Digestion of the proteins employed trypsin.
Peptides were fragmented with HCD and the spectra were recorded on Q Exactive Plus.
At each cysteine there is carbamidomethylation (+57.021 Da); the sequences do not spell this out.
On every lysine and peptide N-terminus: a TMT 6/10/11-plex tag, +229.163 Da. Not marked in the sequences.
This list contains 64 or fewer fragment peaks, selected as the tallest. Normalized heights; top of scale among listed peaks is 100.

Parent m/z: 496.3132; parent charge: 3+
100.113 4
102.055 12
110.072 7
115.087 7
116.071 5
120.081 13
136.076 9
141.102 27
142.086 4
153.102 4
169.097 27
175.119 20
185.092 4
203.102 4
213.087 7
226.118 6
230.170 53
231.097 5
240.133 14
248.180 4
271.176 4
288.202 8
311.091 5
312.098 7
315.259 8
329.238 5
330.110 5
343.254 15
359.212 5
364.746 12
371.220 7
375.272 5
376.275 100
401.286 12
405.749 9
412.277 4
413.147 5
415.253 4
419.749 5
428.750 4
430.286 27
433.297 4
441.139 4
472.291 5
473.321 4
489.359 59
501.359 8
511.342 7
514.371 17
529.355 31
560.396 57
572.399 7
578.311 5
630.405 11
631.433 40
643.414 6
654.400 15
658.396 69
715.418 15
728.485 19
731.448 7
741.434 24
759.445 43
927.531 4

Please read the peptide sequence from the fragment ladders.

The neutral mass of the precursor (m/z 496.3132, 3+) is 1485.918 Da.

y ions in order from the C-terminus, measured from water plus a proton (19.018):
y1 376.275: +357.257 = K(+229.16)
y2 489.359: +113.084 = L/I
y3 560.396: +71.037 = A
y4 631.433: +71.037 = A
y5 728.485: +97.052 = P
Gap between the last y ion and the whole peptide (MH+): 758.44 = a stretch that the mass alone does not identify

b ions in order from the N-terminus, measured from a proton (1.007):
b1 343.254: +342.247 = L/I with the terminal +229.16
b2 430.286: +87.032 = S
b3 529.355: +99.069 = V
b4 658.396: +129.041 = E
b5 759.445: +101.049 = T
b7 927.531: +168.086 = a gap, perhaps A + P
MH+ less water exceeds the last b ion by 541.38, corresponding to a stretch that the mass alone does not identify

The peptide assignment is ISVETPAALK, for which the calculated mass is 1485.917 Da. The steps do not tell L from I, so the letters chosen there are not shown by the ladders.

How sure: 0.99
Interpreted peaks:
376.275  y1
658.396  b4
489.359  y2
560.396  y3
230.170  intact tag
759.445  b5
631.433  y4
529.355  b3
169.097  PA internal
430.286  b2
141.102  PA-CO internal
741.434  b5-H2O
728.485  y5
343.254  b1
240.133  PAA internal
102.055  E immonium
364.746  y5^2
630.405  a4
501.359  a3
315.259  a1
213.087  ET-H2O internal
731.448  a5
511.342  b3-H2O
231.097  ET internal
203.102  ET-CO internal
927.531  b7
412.277  b2-H2O